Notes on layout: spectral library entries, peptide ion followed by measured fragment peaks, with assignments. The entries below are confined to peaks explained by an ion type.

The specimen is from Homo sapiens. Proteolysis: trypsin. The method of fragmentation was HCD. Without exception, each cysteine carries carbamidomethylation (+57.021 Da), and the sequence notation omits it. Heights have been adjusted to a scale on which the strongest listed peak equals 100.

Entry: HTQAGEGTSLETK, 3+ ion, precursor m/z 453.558
101.071 [15%] = imm(Q); 102.055 [44%] = imm(E); 110.072 [71%] = imm(H); 129.102 [100%] = y1-H2O; 130.087 [18%] = y1-NH3; 131.082 [17%] = GT-CO internal; 147.113 [35%] = y1; 159.076 [15%] = GT internal
173.129 [11%] = SL-CO internal; 187.072 [29%] = GE internal; 201.124 [11%] = SL internal; 219.609 [15%] = b4++; 239.114 [24%] = b2; 248.160 [54%] = y2; 359.194 [33%] = y3-H2O; 367.173 [40%] = b3
377.205 [20%] = y3; 438.208 [28%] = b4; 447.554 [12%] = precursor-H2O+++; 477.220 [11%] = b5-H2O; 490.289 [21%] = y4; 495.230 [49%] = b5; 577.319 [42%] = y5; 624.272 [15%] = b6
678.358 [24%] = y6; 717.378 [19%] = y7-H2O; 735.389 [31%] = y7
Match confidence: 0.99

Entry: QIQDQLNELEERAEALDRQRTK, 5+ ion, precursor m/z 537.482
101.071 [12%] = a1; 102.055 [8%] = imm(E); 129.102 [8%] = y1-H2O; 147.113 [8%] = y1; 201.123 [9%] = LD-CO internal; 225.123 [9%] = b2-NH3; 229.118 [8%] = LD internal; 242.150 [10%] = b2
244.093 [11%] = QD internal; 344.714 [11%] = y5++; 353.182 [11%] = b3-NH3; 467.225 [8%] = b4-H2O; 485.235 [11%] = b4; 491.602 [15%] = y12+++; 491.933 [17%] = y12+++ 13C; 494.290 [11%] = y8++
534.616 [38%] = y13+++; 572.311 [45%] = y14+++; 595.282 [15%] = b5-H2O; 613.296 [16%] = b5; 615.326 [39%] = y15+++; 653.340 [100%] = y16+++; 691.036 [15%] = y17+++
Match confidence: 0.99

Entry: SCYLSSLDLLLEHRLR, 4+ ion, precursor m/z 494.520
102.056 [23%] = imm(E); 110.072 [9%] = imm(H); 136.076 [74%] = imm(Y); 173.129 [22%] = LS-CO internal; 175.119 [16%] = y1; 201.123 [39%] = LS internal; 229.118 [9%] = LD internal; 248.071 [14%] = b2
291.186 [20%] = y4++; 411.131 [21%] = b3; 412.249 [34%] = y6++; 468.791 [51%] = y7++; 525.334 [51%] = y8++; 582.846 [100%] = y9++; 639.384 [20%] = y10++; 682.903 [18%] = y11++
726.422 [24%] = y12++
Match confidence: 0.99

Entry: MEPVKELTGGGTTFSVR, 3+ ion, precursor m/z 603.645
104.053 [49%] = imm(M); 120.081 [40%] = imm(F); 169.134 [35%] = PV-CO internal; 175.119 [31%] = y1; 197.129 [21%] = PV internal; 233.096 [100%] = a2; 261.091 [51%] = b2; 361.220 [25%] = y3
454.267 [29%] = EPVK internal; 508.289 [39%] = y4; 567.352 [16%] = PVKEL internal; 609.337 [41%] = y5; 676.863 [45%] = y13++; 767.404 [15%] = y7; 774.924 [47%] = y15++; 824.428 [23%] = y8
881.450 [61%] = y9; 982.498 [49%] = y10; 1095.582 [32%] = y11; 1224.626 [29%] = y12
Match confidence: 0.99

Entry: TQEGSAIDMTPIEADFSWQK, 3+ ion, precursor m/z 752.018
101.071 [17%] = imm(Q); 104.053 [44%] = imm(M); 120.081 [68%] = imm(F); 129.102 [42%] = y1-H2O; 130.086 [27%] = y1-NH3; 147.113 [43%] = y1; 159.091 [21%] = imm(W); 183.149 [100%] = PI-CO internal
211.144 [55%] = PI internal; 230.114 [54%] = b2; 340.187 [27%] = PIE internal; 461.253 [19%] = y3; 548.284 [23%] = y4; 556.231 [18%] = b6-H2O; 574.246 [20%] = b6; 610.800 [54%] = y10++
687.332 [17%] = b7; 695.353 [34%] = y5; 802.358 [49%] = b8; 810.376 [23%] = y6; 881.417 [42%] = y7; 1010.458 [65%] = y8; 1123.537 [17%] = y9; 1220.594 [67%] = y10
Match confidence: 0.99

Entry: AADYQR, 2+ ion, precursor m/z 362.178
115.088 [57%] = a2; 136.077 [6%] = imm(Y); 143.083 [35%] = b2; 158.095 [3%] = y1-NH3; 175.121 [25%] = y1; 258.111 [6%] = b3; 286.154 [5%] = y2-NH3; 292.132 [4%] = YQ internal
303.180 [11%] = y2; 466.245 [89%] = y3; 564.246 [5%] = y4-NH3; 581.273 [100%] = y4; 652.309 [18%] = y5
Match confidence: 0.99